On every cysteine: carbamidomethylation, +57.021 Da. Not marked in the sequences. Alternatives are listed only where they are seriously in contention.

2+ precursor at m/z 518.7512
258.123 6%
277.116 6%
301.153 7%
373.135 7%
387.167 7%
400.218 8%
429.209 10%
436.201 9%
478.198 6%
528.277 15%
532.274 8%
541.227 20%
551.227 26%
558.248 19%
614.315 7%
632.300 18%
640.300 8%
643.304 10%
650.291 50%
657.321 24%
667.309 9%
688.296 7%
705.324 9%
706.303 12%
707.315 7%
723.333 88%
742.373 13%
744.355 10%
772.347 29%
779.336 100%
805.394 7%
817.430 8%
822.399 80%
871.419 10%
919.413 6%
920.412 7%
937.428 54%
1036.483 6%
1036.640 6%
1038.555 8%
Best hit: VDVGKDQEF - 99%
PTMs: none | Formula: C45H69N11O17 | Matched intensity: 43% | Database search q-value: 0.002 | Peptide ends: one end was not made by the enzyme
Peaks accounted for:
258.123 6% unassigned
277.116 6% y(2)-H2O
301.153 7% GKD internal
373.135 7% DQE internal
387.167 7% unassigned
400.218 8% DVGK internal
429.209 10% GKDQ internal
436.201 9% unassigned
478.198 6% unassigned
528.277 15% unassigned
532.274 8% unassigned
541.227 20% unassigned
551.227 26% unassigned
558.248 19% unassigned
614.315 7% b(6)
632.300 18% unassigned
640.300 8% unassigned
643.304 10% unassigned
650.291 50% unassigned
657.321 24% unassigned
667.309 9% unassigned
688.296 7% unassigned
705.324 9% y(6)-H2O
706.303 12% y(6)-NH3
707.315 7% unassigned
723.333 88% y(6)
742.373 13% b(7)
744.355 10% unassigned
772.347 29% unassigned
779.336 100% unassigned
805.394 7% unassigned
817.430 8% unassigned
822.399 80% y(7)
871.419 10% b(8)
919.413 6% y(8)-H2O
920.412 7% y(8)-H2O 13C
937.428 54% y(8)
1036.483 6% unassigned
1036.640 6% unassigned
1038.555 8% unassigned

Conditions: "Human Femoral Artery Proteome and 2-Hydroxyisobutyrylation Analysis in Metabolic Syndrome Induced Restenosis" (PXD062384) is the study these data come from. Sample source (organism): Homo sapiens. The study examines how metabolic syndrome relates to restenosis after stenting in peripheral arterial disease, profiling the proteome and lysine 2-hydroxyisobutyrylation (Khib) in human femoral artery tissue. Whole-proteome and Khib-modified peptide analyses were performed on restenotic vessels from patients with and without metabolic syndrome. Cleavage enzyme: trypsin. Mass spectrometer used: timsTOF Pro. The peak lists were processed by MaxQuant, which moves fragments of known charge to their 1+ m/z.